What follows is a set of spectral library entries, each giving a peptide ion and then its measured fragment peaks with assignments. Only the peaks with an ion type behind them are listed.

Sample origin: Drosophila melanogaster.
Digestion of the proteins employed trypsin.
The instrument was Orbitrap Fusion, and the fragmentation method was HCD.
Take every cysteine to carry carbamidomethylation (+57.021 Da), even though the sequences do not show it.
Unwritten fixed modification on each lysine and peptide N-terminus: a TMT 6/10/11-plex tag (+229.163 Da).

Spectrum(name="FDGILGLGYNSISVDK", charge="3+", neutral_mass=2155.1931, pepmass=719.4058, peak_mz=np.array([120.081, 136.075, 202.082, 230.170, 376.275, 491.302, 549.288, 634.377, 662.372, 677.402, 775.457, 790.485, 832.475, 945.561, 1002.581]), int=np.array([364, 783, 238, 1000, 717, 622, 294, 248, 571, 834, 454, 184, 678, 286, 429]), ann=["immonium F", "immonium Y", "int(NS)", "cleaved tag", "y1", "y2", "b3", "a4", "b4", "y4", "b5", "y5", "b6", "b7", "b8"])
Confidence in the match: 99%

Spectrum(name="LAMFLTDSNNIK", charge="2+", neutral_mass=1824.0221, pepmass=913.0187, peak_mz=np.array([120.081, 228.134, 230.170, 315.259, 343.253, 376.275, 414.291, 489.359, 517.339, 545.332, 664.406, 692.400, 717.447, 804.478, 1020.552, 1021.558, 1222.634, 1336.675]), int=np.array([350, 90, 1000, 170, 300, 385, 308, 171, 57, 187, 101, 228, 62, 167, 130, 143, 57, 115]), ann=["immonium F", "int(NI)", "cleaved tag", "a1", "b1", "y1", "b2", "y2", "a3", "b3", "a4", "b4", "y4", "y5", "y7", "b7", "b9", "b10"])
Confidence in the match: 99%